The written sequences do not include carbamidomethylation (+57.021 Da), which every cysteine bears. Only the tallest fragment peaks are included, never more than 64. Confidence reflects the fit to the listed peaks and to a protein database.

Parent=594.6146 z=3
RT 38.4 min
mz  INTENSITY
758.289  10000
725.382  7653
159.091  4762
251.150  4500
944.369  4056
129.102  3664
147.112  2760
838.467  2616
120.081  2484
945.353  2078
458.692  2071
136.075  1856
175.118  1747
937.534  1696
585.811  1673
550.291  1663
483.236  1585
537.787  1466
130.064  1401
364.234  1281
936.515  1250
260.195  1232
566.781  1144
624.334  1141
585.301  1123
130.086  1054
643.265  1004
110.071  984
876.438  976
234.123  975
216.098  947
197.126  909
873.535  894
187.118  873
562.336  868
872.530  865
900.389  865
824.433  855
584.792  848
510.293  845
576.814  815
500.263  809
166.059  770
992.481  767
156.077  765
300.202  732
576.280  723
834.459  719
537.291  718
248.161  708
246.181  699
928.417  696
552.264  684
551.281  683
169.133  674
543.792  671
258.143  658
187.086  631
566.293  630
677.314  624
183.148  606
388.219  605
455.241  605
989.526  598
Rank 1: RYYCDWITNTYVK (confidence 0.99)
Modified residues: only the fixed ones; Elemental formula: C82H116N20O23S; Calculated monoisotopic mass: 1780.8243 Da; Precursor mass error: -1.3 ppm; Cleavages seen: 9 of 12; Order not shown by the fragments: R1-Y3, T10-Y11
Peak assignments: b5 at 758.289; y6 at 725.382; Imm-W at 159.091; b6 at 944.369; y1-H2O at 129.102; y1 at 147.112; y7 at 838.467; Imm-Y at 136.075; b3 at 483.236; y5 at 624.334; y1-NH3 at 130.086; b4 at 643.265; TN internal at 216.098; y4 at 510.293; y2 at 246.181; a3 at 455.241

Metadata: Sample conditions: run type: standard. Fragmentation was done with HCD. Material: synthetic peptides.